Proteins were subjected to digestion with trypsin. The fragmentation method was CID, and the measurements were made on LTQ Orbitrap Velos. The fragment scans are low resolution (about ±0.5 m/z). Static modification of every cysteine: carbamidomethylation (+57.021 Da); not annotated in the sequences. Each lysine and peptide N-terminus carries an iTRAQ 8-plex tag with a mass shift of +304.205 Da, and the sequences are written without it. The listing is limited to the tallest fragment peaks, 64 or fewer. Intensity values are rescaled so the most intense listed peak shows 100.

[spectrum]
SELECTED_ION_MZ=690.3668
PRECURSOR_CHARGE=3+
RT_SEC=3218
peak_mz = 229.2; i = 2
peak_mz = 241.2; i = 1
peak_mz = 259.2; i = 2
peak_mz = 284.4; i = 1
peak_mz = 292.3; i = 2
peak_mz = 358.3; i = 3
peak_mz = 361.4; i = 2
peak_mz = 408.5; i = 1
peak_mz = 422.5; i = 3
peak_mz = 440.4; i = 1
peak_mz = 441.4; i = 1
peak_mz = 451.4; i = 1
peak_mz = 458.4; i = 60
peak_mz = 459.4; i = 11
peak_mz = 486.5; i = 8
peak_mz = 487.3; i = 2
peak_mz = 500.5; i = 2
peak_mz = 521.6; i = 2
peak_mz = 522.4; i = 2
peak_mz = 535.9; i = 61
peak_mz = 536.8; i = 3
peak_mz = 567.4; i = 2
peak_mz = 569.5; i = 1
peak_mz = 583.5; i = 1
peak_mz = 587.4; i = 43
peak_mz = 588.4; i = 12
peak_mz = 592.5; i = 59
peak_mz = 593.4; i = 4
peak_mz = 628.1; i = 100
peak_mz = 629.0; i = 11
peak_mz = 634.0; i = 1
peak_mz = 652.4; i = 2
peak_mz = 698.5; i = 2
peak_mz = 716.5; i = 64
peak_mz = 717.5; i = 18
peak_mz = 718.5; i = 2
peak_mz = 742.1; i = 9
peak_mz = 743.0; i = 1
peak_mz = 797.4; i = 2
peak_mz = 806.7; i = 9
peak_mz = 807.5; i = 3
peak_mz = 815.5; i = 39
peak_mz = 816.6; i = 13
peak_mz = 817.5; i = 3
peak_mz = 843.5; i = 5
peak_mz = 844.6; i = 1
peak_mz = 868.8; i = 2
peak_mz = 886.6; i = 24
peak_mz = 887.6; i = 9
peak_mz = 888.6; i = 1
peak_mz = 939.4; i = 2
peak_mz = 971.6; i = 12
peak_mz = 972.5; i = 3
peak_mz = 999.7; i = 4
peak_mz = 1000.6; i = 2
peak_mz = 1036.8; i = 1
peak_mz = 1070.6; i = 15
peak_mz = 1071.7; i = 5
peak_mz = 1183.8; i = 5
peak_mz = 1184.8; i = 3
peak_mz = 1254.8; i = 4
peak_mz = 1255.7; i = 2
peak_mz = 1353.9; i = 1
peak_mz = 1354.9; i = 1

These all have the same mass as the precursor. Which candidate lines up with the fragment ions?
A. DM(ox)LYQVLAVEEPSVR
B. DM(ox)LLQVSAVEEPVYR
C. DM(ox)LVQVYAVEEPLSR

A: DM(ox)LYQVLAVEEPSVR. How many b and y ions match? 18 for A, 1 for B and 1 for C.

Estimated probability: 99%
Peaks accounted for: 458.4 y4, 459.4 y4 isotope, 486.5 b5^2, 535.9 b6^2, 567.4 b2, 587.4 y5, 588.4 y5 isotope, 592.5 b7^2, 628.1 b8^2, 698.5 y6-H2O, 716.5 y6, 717.5 y6 isotope, 742.1 b10^2, 806.7 b11^2, 815.5 y7, 816.6 y7 isotope, 843.5 b4, 844.6 b4 isotope, 886.6 y8, 887.6 y8 isotope, 971.6 b5, 972.5 b5 isotope, 999.7 y9, 1000.6 y9 isotope, 1070.6 b6, 1071.7 b6 isotope, 1183.8 b7, 1184.8 b7 isotope, 1254.8 b8, 1255.7 b8 isotope